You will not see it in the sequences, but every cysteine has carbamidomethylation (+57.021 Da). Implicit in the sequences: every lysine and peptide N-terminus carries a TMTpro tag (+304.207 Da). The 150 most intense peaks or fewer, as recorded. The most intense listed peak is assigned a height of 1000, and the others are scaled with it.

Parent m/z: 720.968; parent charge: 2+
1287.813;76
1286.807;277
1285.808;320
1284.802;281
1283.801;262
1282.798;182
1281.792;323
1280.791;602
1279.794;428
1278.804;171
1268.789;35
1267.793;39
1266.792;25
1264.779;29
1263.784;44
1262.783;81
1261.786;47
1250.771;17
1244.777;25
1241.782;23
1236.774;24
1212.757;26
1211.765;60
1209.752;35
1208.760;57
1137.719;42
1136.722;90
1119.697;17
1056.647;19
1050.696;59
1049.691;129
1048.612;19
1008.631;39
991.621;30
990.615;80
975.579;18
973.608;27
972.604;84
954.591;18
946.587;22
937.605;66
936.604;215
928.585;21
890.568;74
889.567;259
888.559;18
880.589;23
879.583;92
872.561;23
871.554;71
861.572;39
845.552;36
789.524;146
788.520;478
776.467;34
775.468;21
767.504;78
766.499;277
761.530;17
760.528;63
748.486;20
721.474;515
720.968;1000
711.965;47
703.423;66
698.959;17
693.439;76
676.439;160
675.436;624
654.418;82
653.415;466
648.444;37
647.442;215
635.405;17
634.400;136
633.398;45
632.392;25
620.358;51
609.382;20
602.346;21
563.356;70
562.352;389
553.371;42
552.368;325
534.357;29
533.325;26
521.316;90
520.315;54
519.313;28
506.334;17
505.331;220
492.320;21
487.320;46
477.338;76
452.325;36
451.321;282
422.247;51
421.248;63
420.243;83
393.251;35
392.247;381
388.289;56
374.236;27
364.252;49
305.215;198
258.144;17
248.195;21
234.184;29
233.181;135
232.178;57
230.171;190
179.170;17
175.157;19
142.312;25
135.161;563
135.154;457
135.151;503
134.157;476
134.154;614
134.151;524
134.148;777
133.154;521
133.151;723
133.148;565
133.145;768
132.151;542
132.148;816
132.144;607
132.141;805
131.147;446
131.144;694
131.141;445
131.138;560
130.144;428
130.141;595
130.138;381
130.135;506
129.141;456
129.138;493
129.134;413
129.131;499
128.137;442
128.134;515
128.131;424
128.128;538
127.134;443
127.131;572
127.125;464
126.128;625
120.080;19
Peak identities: 451.32 y(1) | 552.37 y(2) | 653.42 y(3) | 766.50 y(4) | 879.58 y(5) | 936.60 y(6) | 1049.69 y(7) | 392.25 b(1) | 505.33 b(2) | 562.35 b(3) | 675.44 b(4) | 788.52 b(5) | 889.57 b(6) | 990.62 b(7) | 635.41 y(3)-H2O | 748.49 y(4)-H2O | 861.57 y(5)-H2O | 487.32 b(2)-H2O | 871.55 b(6)-H2O | 972.60 b(7)-H2O | 364.25 a(1) | 477.34 a(2) | 534.36 a(3) | 647.44 a(4) | 760.53 a(5) | 711.97 precursor-H2O^2 | 720.97 precursor^2 | 305.22 whole tag | 126.13 reporter ion | 127.13 reporter ion | 127.13 reporter ion | 127.13 reporter ion | 128.13 reporter ion | 128.13 reporter ion | 128.13 reporter ion | 128.14 reporter ion | 129.13 reporter ion | 129.13 reporter ion | 129.14 reporter ion | 129.14 reporter ion | 130.14 reporter ion | 130.14 reporter ion | 130.14 reporter ion | 130.14 reporter ion | 131.14 reporter ion | 131.14 reporter ion | 131.14 reporter ion | 131.15 reporter ion | 132.14 reporter ion | 132.14 reporter ion | 132.15 reporter ion | 132.15 reporter ion | 133.15 reporter ion | 133.15 reporter ion | 133.15 reporter ion | 133.15 reporter ion | 134.15 reporter ion | 134.15 reporter ion | 134.15 reporter ion | 134.16 reporter ion | 135.15 reporter ion | 135.15 reporter ion | 135.16 reporter ion | 393.25 b(1) 13C | 452.33 y(1) 13C | 506.33 b(2) 13C | 553.37 y(2) 13C | 563.36 b(3) 13C | 648.44 a(4) 13C | 654.42 y(3) 13C | 676.44 b(4) 13C | 721.47 precursor^2 13C | 761.53 a(5) 13C | 767.50 y(4) 13C | 789.52 b(5) 13C | 872.56 b(6)-H2O 13C | 880.59 y(5) 13C | 890.57 b(6) 13C | 937.61 y(6) 13C | 973.61 b(7)-H2O 13C | 991.62 b(7) 13C | 1050.70 y(7) 13C
Interpretation: SLGLLTTK
Reliability: high, 99%
Formula: C53[13C]14H119N11[15N]4O18
Calculated monoisotopic mass: 1439.9209 Da
Intensity explained: 83%
Backbone bonds with an ion: 7 of 7
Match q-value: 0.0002
Precursor neutral mass: 1439.921 Da

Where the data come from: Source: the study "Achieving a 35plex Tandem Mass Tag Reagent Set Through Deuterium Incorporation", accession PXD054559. The sample originates from Homo sapiens. The sample: material: cells. Proteolysis: trypsin. Fragmented using HCD.